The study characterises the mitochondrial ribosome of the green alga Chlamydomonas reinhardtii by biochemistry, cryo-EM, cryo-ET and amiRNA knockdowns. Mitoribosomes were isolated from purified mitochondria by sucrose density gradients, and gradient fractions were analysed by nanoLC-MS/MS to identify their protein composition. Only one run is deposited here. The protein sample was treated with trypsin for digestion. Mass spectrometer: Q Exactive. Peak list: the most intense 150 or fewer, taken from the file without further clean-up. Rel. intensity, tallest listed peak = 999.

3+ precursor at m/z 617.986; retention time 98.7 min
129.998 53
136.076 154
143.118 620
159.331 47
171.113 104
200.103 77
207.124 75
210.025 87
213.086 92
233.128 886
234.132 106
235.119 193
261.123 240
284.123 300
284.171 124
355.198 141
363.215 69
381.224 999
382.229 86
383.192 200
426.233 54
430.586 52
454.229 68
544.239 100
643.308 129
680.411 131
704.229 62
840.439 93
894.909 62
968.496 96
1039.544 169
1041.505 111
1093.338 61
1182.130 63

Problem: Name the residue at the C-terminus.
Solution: K = lysine.

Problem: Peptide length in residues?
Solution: 17 amino acid residues.

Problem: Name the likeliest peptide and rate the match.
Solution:
* GLPYPDAVAQC[+57.0215]SLVPHK	99%

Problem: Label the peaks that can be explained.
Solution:
m/z 136.076: immonium Y
m/z 143.118: a(2)
m/z 171.113: b(2)
m/z 200.103: internal-AQ
m/z 207.124: internal-PH-28
m/z 213.086: internal-PD
m/z 233.128: internal-PY-28
m/z 234.132: internal-PY-28 M+1
m/z 235.119: internal-PH
m/z 261.123: internal-PY
m/z 284.123: internal-PDA
m/z 284.171: y(2)
m/z 363.215: y(3)-18
m/z 381.224: y(3)
m/z 382.229: y(3) M+1
m/z 383.192: internal-PDAV
m/z 454.229: internal-PDAVA
m/z 544.239: internal-PYPDA
m/z 643.308: b(6)
m/z 680.411: y(6)
m/z 840.439: y(7)
m/z 968.496: y(8)
m/z 1039.544: y(9)

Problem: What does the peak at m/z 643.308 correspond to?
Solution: The m/z 643.308 peak is b(6), meaning the first 6 residues (GLPYPD), charge 1+.

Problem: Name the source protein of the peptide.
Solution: Mitochondrial ribosomal protein L22 (CHLRE_05g242950v5, A0A2K3DSG6), residues 252 to 268.

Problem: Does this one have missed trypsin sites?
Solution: Missed sites: 0.

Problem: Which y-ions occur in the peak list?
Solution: y2, y3, y6, y7, y8 and y9.